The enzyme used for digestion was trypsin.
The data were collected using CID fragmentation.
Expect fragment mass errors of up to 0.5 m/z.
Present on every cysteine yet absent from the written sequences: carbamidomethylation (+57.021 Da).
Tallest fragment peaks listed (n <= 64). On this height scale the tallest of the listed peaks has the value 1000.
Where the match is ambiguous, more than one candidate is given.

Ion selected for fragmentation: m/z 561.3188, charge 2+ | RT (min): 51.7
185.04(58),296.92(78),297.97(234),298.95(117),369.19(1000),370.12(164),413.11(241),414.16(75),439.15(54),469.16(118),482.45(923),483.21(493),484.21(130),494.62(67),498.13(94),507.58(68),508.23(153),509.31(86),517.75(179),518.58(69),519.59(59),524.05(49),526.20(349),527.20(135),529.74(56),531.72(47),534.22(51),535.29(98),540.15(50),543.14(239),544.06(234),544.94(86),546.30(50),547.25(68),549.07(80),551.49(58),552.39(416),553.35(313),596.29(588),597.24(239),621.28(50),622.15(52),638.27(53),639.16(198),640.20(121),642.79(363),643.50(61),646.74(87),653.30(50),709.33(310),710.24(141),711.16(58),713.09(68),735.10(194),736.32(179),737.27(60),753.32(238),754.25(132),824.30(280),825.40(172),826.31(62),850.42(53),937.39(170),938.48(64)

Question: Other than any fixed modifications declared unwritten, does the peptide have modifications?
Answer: The answer is no.

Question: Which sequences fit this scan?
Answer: SPLDIINPPR - confident

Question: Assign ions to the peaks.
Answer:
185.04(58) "b(2)",296.92(78) "unassigned",297.97(234) "b(3)",298.95(117) "unassigned",369.19(1000) "y(3)",370.12(164) "y(3) M+1",413.11(241) "b(4)",414.16(75) "b(4) M+1",439.15(54) "unassigned",469.16(118) "y(8)(2+)",482.45(923) "unassigned",483.21(493) "y(4)",484.21(130) "y(4) M+1",494.62(67) "unassigned",498.13(94) "unassigned",507.58(68) "unassigned",508.23(153) "b(5)-H2O",509.31(86) "unassigned",517.75(179) "y(9)(2+)",518.58(69) "unassigned",519.59(59) "unassigned",524.05(49) "unassigned",526.20(349) "b(5)",527.20(135) "b(5) M+1",529.74(56) "unassigned",531.72(47) "unassigned",534.22(51) "unassigned",535.29(98) "unassigned",540.15(50) "unassigned",543.14(239) "unassigned",544.06(234) "unassigned",544.94(86) "unassigned",546.30(50) "unassigned",547.25(68) "unassigned",549.07(80) "unassigned",551.49(58) "unassigned",552.39(416) "p-H2O(2+)",553.35(313) "unassigned",596.29(588) "y(5)",597.24(239) "y(5) M+1",621.28(50) "b(6)-H2O",622.15(52) "unassigned",638.27(53) "unassigned",639.16(198) "b(6)",640.20(121) "unassigned",642.79(363) "unassigned",643.50(61) "unassigned",646.74(87) "unassigned",653.30(50) "unassigned",709.33(310) "y(6)",710.24(141) "y(6) M+1",711.16(58) "unassigned",713.09(68) "unassigned",735.10(194) "unassigned",736.32(179) "unassigned",737.27(60) "unassigned",753.32(238) "b(7)",754.25(132) "b(7) M+1",824.30(280) "y(7)",825.40(172) "y(7) M+1",826.31(62) "unassigned",850.42(53) "b(8)",937.39(170) "y(8)",938.48(64) "y(8) M+1"

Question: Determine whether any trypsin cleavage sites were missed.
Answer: Count: 0.